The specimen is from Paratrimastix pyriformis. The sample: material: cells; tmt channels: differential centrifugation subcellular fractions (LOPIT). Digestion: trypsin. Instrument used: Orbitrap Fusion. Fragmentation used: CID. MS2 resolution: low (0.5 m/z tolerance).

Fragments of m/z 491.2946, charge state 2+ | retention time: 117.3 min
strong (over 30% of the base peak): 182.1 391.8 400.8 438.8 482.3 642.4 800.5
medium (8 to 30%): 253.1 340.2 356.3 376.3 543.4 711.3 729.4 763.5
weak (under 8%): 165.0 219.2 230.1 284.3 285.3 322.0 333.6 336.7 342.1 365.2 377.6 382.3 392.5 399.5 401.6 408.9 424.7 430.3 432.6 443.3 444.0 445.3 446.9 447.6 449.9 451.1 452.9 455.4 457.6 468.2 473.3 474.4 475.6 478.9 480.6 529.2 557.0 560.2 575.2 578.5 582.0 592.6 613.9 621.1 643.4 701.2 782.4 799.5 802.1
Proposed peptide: (+229.16)-SLLVSAY (confidence 98%)
Mods: a TMT 6/10/11-plex tag on the N-terminus; Calculated mass: 980.5745 Da; Intensity explained: 40%; Backbone bonds with an ion: 5 of 6; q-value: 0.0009; Protein match: AP-2 complex subunit alpha-1 (PAPYR_3269, A0ABQ8USV9); Position in protein: 527-533; Organism: Paratrimastix pyriformis; Measured neutral mass: 980.575 Da; Cleavage: one end was not made by the enzyme; Stretches of unproven order: S1-L2
Marked peaks:
- y1, 182.1
- y2, 253.1
- y3, 340.2
- b2, 430.3
- b3, 543.4
- b4, 642.4
- b5, 729.4
- b6, 800.5
- y1-17, 165.0
- precursor-18^2, 482.3
- b4 iso1, 643.4